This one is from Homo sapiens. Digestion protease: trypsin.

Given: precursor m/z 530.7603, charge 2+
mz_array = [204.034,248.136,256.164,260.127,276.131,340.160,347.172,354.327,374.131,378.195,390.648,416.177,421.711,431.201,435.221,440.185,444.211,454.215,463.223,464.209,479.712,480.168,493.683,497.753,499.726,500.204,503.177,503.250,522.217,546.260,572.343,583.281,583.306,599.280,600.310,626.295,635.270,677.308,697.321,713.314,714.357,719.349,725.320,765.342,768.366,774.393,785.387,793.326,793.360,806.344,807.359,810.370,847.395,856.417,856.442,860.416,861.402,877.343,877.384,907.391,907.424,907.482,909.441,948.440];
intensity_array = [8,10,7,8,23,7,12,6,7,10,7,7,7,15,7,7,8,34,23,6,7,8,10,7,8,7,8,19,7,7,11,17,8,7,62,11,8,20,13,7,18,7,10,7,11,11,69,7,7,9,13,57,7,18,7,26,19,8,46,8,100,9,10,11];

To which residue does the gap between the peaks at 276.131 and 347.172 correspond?
Taking the difference yields 71.041, in agreement with alanine (A), residue mass 71.037.

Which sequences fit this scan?
1. [+57.0215]-FAANPNQNK (prob. 85%)

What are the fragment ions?
503.250 = y4, 600.310 = y5, 714.357 = y6, 785.387 = y7, 856.417 = y8, 276.131 = b2, 347.172 = b3, 583.281 = y5-NH3, 697.321 = y6-NH3, 768.366 = y7-NH3, 248.136 = a2, 340.160 = int PNQ

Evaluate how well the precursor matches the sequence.
Referenced to the computed m/z of 530.7622, the error is -3.5 ppm.

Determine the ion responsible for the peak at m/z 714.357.
The peak at m/z 714.357 is assigned to y6, which represents the last 6 residues (NPNQNK), charge 1+.

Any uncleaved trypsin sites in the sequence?
No missed sites.